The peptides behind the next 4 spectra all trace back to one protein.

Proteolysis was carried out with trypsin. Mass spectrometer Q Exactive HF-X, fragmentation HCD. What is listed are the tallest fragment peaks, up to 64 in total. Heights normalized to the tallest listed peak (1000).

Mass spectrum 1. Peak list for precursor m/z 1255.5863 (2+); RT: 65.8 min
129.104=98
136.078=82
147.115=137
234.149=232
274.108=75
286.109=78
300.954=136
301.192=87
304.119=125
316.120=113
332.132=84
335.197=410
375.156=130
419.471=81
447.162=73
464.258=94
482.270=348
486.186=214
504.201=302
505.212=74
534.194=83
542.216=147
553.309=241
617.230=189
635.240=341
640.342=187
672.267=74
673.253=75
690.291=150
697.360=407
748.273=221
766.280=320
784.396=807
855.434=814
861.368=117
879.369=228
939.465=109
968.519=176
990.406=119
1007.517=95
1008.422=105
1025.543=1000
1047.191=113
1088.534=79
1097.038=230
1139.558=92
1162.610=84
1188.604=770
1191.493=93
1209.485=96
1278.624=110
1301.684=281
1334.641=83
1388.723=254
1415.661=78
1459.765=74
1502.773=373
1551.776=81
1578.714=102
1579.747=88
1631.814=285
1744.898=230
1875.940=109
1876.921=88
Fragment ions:
mz,ion
147.12,y1 +K
234.15,y2 +S
335.20,y3 +T
482.27,y4 +F
553.31,y5 +A
640.34,y6 +S
697.36,y7 +G
784.40,y8 +S
855.43,y9 +A
968.52,y10 +L
1025.54,y11 +G
1188.60,y12 +Y
1301.68,y13 +L
1388.72,y14 +S
1502.77,y15 +N
1631.81,y16 +E
1744.90,y17 +L
1875.94,y18 +M
304.12,b3 +TSD
375.16,b4 +A
504.20,b5 +E
635.24,b6 +M
766.28,b7 +M
879.37,b8 +L
1008.42,b9 +E
1209.49,b11 +NS
129.10,y1-H2O
464.26,y4-H2O
286.11,b3-H2O
486.19,b5-H2O
617.23,b6-H2O
748.27,b7-H2O
861.37,b8-H2O
990.41,b9-H2O
1191.49,b11-H2O
274.11,internal-SDA
316.12,internal-DAE
332.13,internal-AEM
447.16,internal-DAEM
136.08,imm(Y)
Possible sequences:
#1 TSDAEMMLENSLYGLASGSAFTSK | strong
Likely co-fragmented peptide: SAMDDLGLEYFEAEGEAAFYGPK/2 at m/z 1255.58, with y3 301.19, y9 939.47, y11 1139.56, y13 1415.66

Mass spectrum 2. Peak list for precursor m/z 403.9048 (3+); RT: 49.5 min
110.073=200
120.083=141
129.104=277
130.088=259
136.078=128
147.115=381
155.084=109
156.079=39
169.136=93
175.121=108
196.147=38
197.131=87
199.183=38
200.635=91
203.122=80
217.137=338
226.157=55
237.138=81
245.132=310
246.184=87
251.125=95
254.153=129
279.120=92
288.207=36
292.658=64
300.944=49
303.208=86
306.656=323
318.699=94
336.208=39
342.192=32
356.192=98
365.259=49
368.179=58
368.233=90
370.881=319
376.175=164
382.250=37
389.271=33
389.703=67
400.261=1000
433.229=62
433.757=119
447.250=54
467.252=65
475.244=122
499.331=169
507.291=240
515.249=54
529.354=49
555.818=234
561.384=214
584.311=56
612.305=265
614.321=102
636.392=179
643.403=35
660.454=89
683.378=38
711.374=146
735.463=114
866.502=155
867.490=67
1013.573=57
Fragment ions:
mz,ion
147.12,y1 +K
246.18,y2 +V
303.21,y3 +G
400.26,y4 +P
200.64,y4 2+
499.33,y5 +V
636.39,y6 +H
318.70,y6 2+
735.46,y7 +V
368.23,y7 2+
866.50,y8 +M
433.76,y8 2+
1013.57,y9 +F
507.29,y9 2+
555.82,y10 2+ +P
370.88,y10 3+
197.13,b2 +VP
475.24,b4 +FM
711.37,b6 +VH
356.19,b6 2+
129.10,y1-H2O
130.09,y1-NH3
382.25,y4-H2O
169.14,a2
447.25,a4
683.38,a6
155.08,internal-PG
217.14,internal-PF-CO
237.14,internal-VH
245.13,internal-PF
251.13,internal-FM-CO
254.15,internal-VPG
279.12,internal-FM
336.21,internal-VHV
368.18,internal-MVH
376.18,internal-PFM
467.25,internal-MVHV
515.25,internal-FMVH
612.31,internal-PFMVH
110.07,imm(H)
120.08,imm(F)
Possible sequences:
#1 VPFMVHVPGVK | very strong

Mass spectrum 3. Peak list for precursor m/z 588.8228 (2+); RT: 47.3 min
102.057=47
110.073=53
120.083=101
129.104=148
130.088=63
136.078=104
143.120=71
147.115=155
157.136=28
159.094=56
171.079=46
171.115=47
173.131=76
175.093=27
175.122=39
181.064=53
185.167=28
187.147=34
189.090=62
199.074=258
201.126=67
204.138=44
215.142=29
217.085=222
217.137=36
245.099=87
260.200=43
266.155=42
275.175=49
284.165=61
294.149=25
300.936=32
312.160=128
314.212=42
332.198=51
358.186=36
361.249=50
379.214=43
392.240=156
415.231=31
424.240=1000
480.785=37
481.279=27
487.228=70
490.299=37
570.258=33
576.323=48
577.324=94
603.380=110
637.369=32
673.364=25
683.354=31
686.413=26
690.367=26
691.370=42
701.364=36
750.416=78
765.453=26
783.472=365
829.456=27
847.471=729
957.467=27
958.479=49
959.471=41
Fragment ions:
mz,ion
147.12,y1 +K
260.20,y2 +L
361.25,y3 +T
490.30,y4 +E
603.38,y5 +L
750.42,y6 +M[+15.9949]
847.47,y7 +P
424.24,y7 2+
480.79,y8 2+ +I
217.09,b2 +ES
129.10,y1-H2O
130.09,y1-NH3
686.41,y6-CH4SO
783.47,y7-CH4SO
829.46,y7-H2O
392.24,y7-CH4SO 2+
415.23,y7-H2O 2+
199.07,b2-H2O
312.16,b3-H2O
102.06,a1
189.09,a2
173.13,internal-SI-CO
187.15,internal-TL-CO
201.13,internal-SI
215.14,internal-TL
245.10,internal-PM[+15.9949]
358.19,internal-IPM[+15.9949]
487.23,internal-PM[+15.9949]LE
701.36,internal-PM[+15.9949]LETL
Possible sequences:
#1 ESIPM[+15.9949]LETLK | very strong

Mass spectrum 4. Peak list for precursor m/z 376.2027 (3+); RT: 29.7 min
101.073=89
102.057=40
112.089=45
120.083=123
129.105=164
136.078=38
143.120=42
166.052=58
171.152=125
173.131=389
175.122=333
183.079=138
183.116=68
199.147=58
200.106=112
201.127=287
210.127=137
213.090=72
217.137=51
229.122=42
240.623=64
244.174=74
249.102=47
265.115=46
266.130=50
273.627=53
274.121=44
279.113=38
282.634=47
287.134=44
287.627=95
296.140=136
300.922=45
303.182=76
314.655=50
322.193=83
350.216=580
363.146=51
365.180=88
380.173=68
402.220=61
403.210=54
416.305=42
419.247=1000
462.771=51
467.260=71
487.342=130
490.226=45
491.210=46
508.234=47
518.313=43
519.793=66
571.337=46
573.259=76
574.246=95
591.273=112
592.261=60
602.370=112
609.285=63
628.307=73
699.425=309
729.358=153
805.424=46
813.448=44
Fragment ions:
mz,ion
175.12,y1 +R
322.19,y2 +F
419.25,y3 +P
210.13,y3 2+
518.31,y4 +V
266.13,b2 +QH
380.17,b3 +N
508.23,b4 +Q
609.29,b5 +T
403.21,b7 2+ +VP
402.22,y3-NH3
249.10,b2-NH3
363.15,b3-NH3
490.23,b4-H2O
491.21,b4-NH3
591.27,b5-H2O
592.26,b5-NH3
296.14,b5-H2O 2+
101.07,a1
112.09,imm(R-NH3)
120.08,imm(F)
Possible sequences:
#1 QHNQTVPFR | very strong
Likely co-fragmented peptide: AQEVPDAIRK/3 at m/z 376.22, with b2 200.11, y3 416.31, y4 487.34, y5 602.37, y6 699.43

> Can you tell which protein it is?
Lipoteichoic acid synthase (ltaSB, A0A1D2LX46, Brochothrix thermosphacta).

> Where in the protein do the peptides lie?
TSDAEMMLENSLYGLASGSAFTSK (303-326), ESIPMLETLK (396-405), VPFMVHVPGVK (509-519), QHNQTVPFR (558-566).

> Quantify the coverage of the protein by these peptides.
54/657 residues (8%).